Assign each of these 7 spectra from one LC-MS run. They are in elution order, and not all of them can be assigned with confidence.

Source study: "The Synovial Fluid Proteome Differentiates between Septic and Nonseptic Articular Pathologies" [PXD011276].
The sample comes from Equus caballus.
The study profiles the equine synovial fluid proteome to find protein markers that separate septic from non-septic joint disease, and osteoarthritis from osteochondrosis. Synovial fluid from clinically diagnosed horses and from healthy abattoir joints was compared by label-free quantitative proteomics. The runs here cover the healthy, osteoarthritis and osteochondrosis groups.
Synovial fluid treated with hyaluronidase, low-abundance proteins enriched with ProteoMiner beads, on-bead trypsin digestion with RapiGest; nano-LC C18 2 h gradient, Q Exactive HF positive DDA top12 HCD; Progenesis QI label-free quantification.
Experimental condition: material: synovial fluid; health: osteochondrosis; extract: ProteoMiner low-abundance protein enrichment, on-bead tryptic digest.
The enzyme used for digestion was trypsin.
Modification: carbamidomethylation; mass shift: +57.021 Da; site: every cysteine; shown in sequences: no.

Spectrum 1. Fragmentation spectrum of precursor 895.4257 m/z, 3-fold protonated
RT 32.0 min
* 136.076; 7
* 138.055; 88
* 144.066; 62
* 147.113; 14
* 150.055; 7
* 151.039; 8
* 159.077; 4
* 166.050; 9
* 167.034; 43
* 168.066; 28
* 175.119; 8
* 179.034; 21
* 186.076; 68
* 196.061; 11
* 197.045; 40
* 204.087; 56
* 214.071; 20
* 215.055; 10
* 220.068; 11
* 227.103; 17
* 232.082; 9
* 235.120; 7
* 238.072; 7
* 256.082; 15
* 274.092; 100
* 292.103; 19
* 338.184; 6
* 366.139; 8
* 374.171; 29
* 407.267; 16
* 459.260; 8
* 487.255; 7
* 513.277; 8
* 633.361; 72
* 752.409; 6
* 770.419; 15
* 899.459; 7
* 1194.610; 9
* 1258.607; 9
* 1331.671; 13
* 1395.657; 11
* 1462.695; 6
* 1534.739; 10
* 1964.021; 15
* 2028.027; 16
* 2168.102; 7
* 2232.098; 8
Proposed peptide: ASPTRPSSM[Oxidation]VVEHPEFLK with O-linked sugar of composition HexNAc1Hex1NeuAc1 (+656.228 Da); the site is not settled (90%)
Peak annotations:
- ox NeuAc-H2O, 274.092
- ox HexNAc fragment, 138.055
- y(5), 633.361
- ox HexNAc-H2O, 186.076
- ox HexNAc fragment, 144.066
- ox HexNAc, 204.087
- PEF internal, 374.171
- ox HexNAc-2H2O, 168.066
- ox NeuAc, 292.103
- PE internal, 227.103
- Y0, 2028.027
- y(3), 407.267
- y(6), 770.419
- y(1), 147.113
- y(11), 1331.671
- b(13), 1395.657
- b(12), 1258.607
- b(12)-CH4SO, 1194.610
- ox HexHexNAc, 366.139
- b(5), 513.277
- HP internal, 235.120
- PEFL internal, 487.255
- y(7), 899.459
- y(6)-H2O, 752.409
- b(2), 159.077

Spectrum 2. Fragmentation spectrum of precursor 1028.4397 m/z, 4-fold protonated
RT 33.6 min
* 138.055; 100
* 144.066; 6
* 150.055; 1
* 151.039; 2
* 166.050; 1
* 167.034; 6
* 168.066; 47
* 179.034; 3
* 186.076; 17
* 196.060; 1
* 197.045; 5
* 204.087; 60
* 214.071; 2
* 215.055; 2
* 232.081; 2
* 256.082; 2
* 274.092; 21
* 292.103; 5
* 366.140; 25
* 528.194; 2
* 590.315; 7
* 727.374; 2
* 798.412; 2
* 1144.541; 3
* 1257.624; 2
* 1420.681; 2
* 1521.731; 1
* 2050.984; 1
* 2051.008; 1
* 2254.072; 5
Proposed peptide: SSLNQTYICSVAHPASSTK, glycosylated (about 2060 Da of glycan, composition uncertain) (90%)
Peak annotations:
- ox HexNAc fragment, 138.055
- ox HexNAc, 204.087
- ox HexNAc-2H2O, 168.066
- ox HexHexNAc, 366.140
- ox NeuAc-H2O, 274.092
- ox HexNAc-H2O, 186.076
- y(6), 590.315
- ox HexNAc fragment, 144.066
- Y1, 2254.072
- ox NeuAc, 292.103
- y(11), 1144.541
- y(7), 727.374
- y(8), 798.412
- ox Hex2HexNAc, 528.194
- y(12), 1257.624
- y(13), 1420.681
- Y0, 2050.984
- y(14), 1521.731

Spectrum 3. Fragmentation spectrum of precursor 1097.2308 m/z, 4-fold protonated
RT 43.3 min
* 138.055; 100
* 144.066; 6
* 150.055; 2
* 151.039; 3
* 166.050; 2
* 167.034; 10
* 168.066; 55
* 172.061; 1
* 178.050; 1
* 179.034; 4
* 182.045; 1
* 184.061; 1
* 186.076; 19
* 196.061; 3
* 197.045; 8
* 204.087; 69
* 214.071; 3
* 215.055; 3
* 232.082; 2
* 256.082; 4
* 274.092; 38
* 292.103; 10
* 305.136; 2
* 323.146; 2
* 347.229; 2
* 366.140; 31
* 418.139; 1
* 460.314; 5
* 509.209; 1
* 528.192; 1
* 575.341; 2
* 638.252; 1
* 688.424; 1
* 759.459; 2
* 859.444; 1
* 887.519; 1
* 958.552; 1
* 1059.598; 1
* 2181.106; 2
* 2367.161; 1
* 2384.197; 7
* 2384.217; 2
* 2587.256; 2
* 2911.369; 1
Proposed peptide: NAHGEEKEN[Glycan:HexNAc4Hex5NeuAc2]LTAQALDLSLK (90%)
Peak annotations:
- ox HexNAc fragment, 138.055
- ox HexNAc, 204.087
- ox HexNAc-2H2O, 168.066
- ox NeuAc-H2O, 274.092
- ox HexHexNAc, 366.140
- ox HexNAc-H2O, 186.076
- ox NeuAc, 292.103
- Y1, 2384.197
- ox HexNAc fragment, 144.066
- y(4), 460.314
- y(3), 347.229
- y(5), 575.341
- b(3)-H2O, 305.136
- b(3), 323.146
- Y0, 2181.106
- y(7), 759.459
- Y2, 2587.256
- y(8), 887.519
- y(10), 1059.598
- y(9), 958.552
- b(6), 638.252
- ox Hex2HexNAc, 528.192
- y(6), 688.424
- b(5), 509.209
- Y4, 2911.369

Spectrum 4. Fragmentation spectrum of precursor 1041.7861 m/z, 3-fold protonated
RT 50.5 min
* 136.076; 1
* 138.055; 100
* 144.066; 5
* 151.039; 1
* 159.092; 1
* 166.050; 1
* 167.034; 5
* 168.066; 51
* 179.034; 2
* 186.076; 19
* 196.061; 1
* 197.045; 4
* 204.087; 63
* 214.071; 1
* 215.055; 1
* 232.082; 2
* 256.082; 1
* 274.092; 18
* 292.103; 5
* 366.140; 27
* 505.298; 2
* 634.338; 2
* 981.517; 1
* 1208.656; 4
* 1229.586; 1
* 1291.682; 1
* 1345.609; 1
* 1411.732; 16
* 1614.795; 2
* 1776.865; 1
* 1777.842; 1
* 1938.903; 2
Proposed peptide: IN[Glycan:HexNAc4Hex5NeuAc1]FSLETSLGK at M+1 (90%)
Peak annotations:
- ox HexNAc fragment, 138.055
- ox HexNAc, 204.087
- ox HexNAc-2H2O, 168.066
- ox HexHexNAc, 366.140
- ox HexNAc-H2O, 186.076
- ox NeuAc-H2O, 274.092
- Y1, 1411.732
- ox HexNAc fragment, 144.066
- ox NeuAc, 292.103
- Y0, 1208.656
- y(5), 505.298
- Y4, 1938.903
- Y2, 1614.795
- y(6), 634.338
- y(9), 981.517
- Y3, 1776.865

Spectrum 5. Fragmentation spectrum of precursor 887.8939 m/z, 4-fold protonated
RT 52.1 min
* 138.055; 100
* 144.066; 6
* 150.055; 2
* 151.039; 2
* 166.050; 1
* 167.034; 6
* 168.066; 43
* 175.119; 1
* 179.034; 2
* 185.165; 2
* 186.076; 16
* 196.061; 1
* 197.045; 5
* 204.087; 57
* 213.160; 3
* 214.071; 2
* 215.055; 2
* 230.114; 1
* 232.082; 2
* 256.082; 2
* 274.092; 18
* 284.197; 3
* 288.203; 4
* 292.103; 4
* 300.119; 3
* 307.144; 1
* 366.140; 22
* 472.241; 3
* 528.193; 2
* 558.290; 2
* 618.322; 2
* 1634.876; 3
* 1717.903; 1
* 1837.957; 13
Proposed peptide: VLAITYLN[Glycan:HexNAc4Hex5NeuAc1]ESQDLR (90%)
Peak annotations:
- ox HexNAc fragment, 138.055
- ox HexNAc, 204.087
- ox HexNAc-2H2O, 168.066
- ox HexHexNAc, 366.140
- ox NeuAc-H2O, 274.092
- ox HexNAc-H2O, 186.076
- Y1, 1837.957
- ox HexNAc fragment, 144.066
- y(2), 288.203
- ox NeuAc, 292.103
- b(3), 284.197
- b(2), 213.160
- Y0, 1634.876
- y(5), 618.322
- a(2), 185.165
- ox Hex2HexNAc, 528.193
- y(1), 175.119

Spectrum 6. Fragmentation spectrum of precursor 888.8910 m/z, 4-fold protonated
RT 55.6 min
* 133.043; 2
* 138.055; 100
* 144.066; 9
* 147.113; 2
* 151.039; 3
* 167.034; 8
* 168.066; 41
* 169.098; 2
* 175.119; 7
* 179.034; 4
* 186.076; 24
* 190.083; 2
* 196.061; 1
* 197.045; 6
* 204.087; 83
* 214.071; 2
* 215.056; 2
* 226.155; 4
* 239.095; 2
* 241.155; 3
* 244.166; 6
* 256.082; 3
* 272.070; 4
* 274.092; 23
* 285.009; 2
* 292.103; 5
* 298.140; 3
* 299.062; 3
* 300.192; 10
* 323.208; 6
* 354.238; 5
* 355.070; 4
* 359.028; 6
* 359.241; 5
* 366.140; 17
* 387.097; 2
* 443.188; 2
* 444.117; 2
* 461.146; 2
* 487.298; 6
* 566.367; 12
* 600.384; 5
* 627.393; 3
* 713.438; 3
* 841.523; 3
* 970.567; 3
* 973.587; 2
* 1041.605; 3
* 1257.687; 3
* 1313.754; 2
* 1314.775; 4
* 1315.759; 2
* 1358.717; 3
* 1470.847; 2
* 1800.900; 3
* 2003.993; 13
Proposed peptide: AEN[Glycan:HexNAc4Hex4NeuAc1]QTSEAEQLIQAIR (90%)
Peak annotations:
- ox HexNAc fragment, 138.055
- ox HexNAc, 204.087
- ox HexNAc-2H2O, 168.066
- ox HexNAc-H2O, 186.076
- ox NeuAc-H2O, 274.092
- ox HexHexNAc, 366.140
- Y1, 2003.993
- ox HexNAc fragment, 144.066
- y(1), 175.119
- y(4), 487.298
- y(5), 600.384
- ox NeuAc, 292.103
- y(3), 359.241
- y(11), 1257.687
- y(9), 1041.605
- y(7), 841.523
- y(12), 1358.717
- y(8), 970.567
- Y0, 1800.900
- b(4), 443.188

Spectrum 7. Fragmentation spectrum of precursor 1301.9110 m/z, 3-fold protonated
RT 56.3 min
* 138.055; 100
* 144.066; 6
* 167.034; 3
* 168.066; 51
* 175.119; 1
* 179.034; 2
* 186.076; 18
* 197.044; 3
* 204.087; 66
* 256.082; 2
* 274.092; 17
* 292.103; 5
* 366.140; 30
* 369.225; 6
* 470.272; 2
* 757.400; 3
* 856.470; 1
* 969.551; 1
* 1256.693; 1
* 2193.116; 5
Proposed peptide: no reliable match